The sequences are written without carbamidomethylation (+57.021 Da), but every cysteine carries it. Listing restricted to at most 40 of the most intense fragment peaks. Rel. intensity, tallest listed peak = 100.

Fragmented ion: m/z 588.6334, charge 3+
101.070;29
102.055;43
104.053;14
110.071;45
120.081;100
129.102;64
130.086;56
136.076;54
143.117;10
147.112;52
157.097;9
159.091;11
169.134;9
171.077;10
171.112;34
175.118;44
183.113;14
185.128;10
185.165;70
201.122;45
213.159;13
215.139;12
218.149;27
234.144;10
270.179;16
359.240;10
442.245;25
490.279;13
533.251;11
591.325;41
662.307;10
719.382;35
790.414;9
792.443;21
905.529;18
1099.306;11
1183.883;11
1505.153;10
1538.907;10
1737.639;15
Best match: LVDSLSTEEAQTMLAR - probable, 90%
PTMs: none | Formula: C73H126N20O28S | Monoisotopic mass: 1762.8771 Da | Error: +0.7 ppm | Explained intensity: 30% | Bond coverage: 7 of 15 | Neutral mass: 1762.878 Da | Residues the ladder does not order: L1-V2, D3-E9, L14-A15
Fragment ions:
ion	m/z
a(2)	185.165
y(1)	175.118
imm. E	102.055
y(5)	591.325
y(6)	719.382
imm. Q	101.070
imm. M	104.053
b(2)	213.159
y(4)	490.279
y(3)	359.240
y(7)	790.414

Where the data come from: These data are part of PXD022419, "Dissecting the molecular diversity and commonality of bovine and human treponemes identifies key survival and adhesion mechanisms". Experimental condition: material: cell pellet. Protease: trypsin. Acquisition was done on Q Exactive.